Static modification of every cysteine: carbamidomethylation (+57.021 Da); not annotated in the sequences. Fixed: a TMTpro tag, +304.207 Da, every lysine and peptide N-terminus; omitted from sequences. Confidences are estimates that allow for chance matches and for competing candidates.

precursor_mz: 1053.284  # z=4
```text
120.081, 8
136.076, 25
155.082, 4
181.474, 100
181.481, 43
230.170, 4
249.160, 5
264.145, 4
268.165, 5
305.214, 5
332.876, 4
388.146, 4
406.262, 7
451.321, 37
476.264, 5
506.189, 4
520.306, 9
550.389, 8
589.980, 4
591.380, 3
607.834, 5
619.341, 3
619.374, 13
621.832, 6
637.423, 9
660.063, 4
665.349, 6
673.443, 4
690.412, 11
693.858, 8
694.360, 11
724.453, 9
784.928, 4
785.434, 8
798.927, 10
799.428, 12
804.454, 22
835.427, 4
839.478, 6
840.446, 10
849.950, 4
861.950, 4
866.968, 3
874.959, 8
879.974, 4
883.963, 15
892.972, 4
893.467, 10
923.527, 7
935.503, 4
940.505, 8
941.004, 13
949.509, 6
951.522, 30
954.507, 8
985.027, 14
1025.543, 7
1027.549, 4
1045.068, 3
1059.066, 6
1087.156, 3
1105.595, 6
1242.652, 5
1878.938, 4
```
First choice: TNVANFPGHSGPITSIAFSENGYYLATAADDSSVK, probability 99%
Molecular formula: C175[13C]14H287N43[15N]4O61
Calculated monoisotopic mass: 4209.1152 Da
Bond coverage: 22 of 34
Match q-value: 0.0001
Observed mass: 4209.107 Da
Interpreted peaks:
```text
120.081, 8 imm(F)
136.076, 25 imm(Y)
155.082, 4 int. PG
181.474, 100 ?
181.481, 43 ?
230.170, 4 ?
249.160, 5 ?
264.145, 4 ?
268.165, 5 int. GPI
305.214, 5 cleaved tag
332.876, 4 ?
388.146, 4 int. SENG
406.262, 7 b1
451.321, 37 y1
476.264, 5 ?
506.189, 4 ?
520.306, 9 b2
550.389, 8 y2
589.980, 4 ?
591.380, 3 a3
607.834, 5 ?
619.341, 3 ?
619.374, 13 b3
621.832, 6 b9^2
637.423, 9 y3
660.063, 4 ?
665.349, 6 b10^2
673.443, 4 ?
690.412, 11 b4
693.858, 8 b11^2
694.360, 11 b11^2 iso1
724.453, 9 y4
784.928, 4 ?
785.434, 8 ?
798.927, 10 b13^2
799.428, 12 b13^2 iso1
804.454, 22 b5
835.427, 4 ?
839.478, 6 y5
840.446, 10 b14-18^2
849.950, 4 ?
861.950, 4 ?
866.968, 3 ?
874.959, 8 ?
879.974, 4 ?
883.963, 15 b15-18^2
892.972, 4 b15^2
893.467, 10 ?
923.527, 7 a6
935.503, 4 ?
940.505, 8 b16-18^2
941.004, 13 b16-17^2
949.509, 6 b16^2
951.522, 30 b6
954.507, 8 y6
985.027, 14 b17^2
1025.543, 7 y7
1027.549, 4 ?
1045.068, 3 ?
1059.066, 6 ?
1087.156, 3 ?
1105.595, 6 b8
1242.652, 5 b9
1878.938, 4 y15
```

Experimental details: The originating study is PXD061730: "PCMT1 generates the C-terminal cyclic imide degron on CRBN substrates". Species in the dataset: Homo sapiens and Mus musculus. Experimental condition: run type: fraction series; material: hippocampus; tmt channels: wild type and Crbn knockout mice (4 each); fraction: 14. Digested with trypsin. The peptide ions were fragmented by HCD; the mass spectrometer was Orbitrap Eclipse.